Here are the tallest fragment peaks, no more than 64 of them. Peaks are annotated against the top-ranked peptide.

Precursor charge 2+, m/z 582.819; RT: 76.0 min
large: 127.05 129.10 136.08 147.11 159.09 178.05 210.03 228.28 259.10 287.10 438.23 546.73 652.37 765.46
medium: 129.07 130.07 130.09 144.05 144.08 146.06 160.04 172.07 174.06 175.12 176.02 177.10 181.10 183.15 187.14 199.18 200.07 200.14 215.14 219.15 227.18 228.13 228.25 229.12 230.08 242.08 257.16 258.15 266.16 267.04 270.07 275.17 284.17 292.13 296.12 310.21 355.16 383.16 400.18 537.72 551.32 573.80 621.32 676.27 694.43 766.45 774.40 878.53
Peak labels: 147.11 [y1 +K] | 275.17 [y2 +Q] | 438.23 [y3 +Y] | 551.32 [y4 +I] | 652.37 [y5 +T] | 765.46 [y6 +L] | 878.53 [y7 +I] | 172.07 [b1 +(+57.02)-N] | 287.10 [b2 +D] | 400.18 [b3 +I] | 129.10 [y1-H2O] | 130.09 [y1-NH3] | 257.16 [y2-H2O] | 258.15 [y2-NH3] | 270.07 [b2-NH3] | 383.16 [b3-NH3] | 144.08 [a1] | 259.10 [a2] | 136.08 [Y immonium]
Interpretation: (+57.02)-NDILTIYQK (80%); ND(+57.02)ILTIYQK (5%); other (15%)
Precursor neutral mass: 1163.623 Da

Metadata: Sample from Temnothorax nylanderi. Enzymatic digestion was performed using trypsin. The spectra come from Q Exactive HF, and fragmentation was by HCD.